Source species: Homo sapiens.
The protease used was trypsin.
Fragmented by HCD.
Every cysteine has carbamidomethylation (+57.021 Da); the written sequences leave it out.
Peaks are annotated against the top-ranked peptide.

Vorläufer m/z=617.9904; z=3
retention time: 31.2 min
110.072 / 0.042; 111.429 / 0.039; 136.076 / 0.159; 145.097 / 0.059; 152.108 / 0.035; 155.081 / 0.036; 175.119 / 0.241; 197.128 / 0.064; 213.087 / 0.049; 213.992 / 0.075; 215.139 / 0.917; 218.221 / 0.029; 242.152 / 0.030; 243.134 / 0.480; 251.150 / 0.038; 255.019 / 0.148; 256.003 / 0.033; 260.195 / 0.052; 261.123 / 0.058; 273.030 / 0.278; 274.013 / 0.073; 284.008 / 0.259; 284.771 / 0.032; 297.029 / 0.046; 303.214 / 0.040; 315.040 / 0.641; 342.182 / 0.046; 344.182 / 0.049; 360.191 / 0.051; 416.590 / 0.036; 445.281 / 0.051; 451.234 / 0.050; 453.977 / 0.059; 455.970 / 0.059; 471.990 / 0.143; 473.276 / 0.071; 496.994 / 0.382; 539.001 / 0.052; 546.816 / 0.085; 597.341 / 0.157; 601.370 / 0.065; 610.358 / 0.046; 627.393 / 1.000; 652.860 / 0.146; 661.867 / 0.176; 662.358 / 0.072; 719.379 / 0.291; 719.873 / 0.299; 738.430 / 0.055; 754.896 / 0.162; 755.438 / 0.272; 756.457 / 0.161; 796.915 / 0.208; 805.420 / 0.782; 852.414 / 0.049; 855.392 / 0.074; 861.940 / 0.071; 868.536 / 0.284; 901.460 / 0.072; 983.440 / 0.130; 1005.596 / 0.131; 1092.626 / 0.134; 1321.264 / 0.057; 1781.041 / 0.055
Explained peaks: 175.119 = y1 +R, 303.214 = y2 +K, 152.108 = y2²⁺, 627.393 = y5 +PLN, 868.536 = y7 +LQ, 1005.596 = y8 +H, 1092.626 = y9 +S, 546.816 = y9²⁺, 597.341 = y10²⁺ +T, 661.867 = y11²⁺ +E, 719.379 = y12²⁺ +D, 754.896 = y13²⁺ +A, 805.420 = y14²⁺ +T, 243.134 = b2 +LE, 344.182 = b3 +T, 738.430 = y6-NH3, 652.860 = y11-H2O²⁺, 215.139 = a2, 242.152 = int LQ, 251.150 = int HL, 110.072 = imm(H)
Ranked matches:
  LETADETSHLQPLNKR - 99%
Modified residues: none
Calculated monoisotopic mass: 1850.9486 Da
Intensity explained: 53%
Bond coverage: 11 of 15
Protein: Zinc finger ZZ-type and EF-hand domain-containing protein 1 (ZZEF1, O43149)
Position in protein: 1444-1459
Measured neutral mass: 1850.949 Da
Residues the ladder does not order: L1-E2, L10-Q11, P12-N14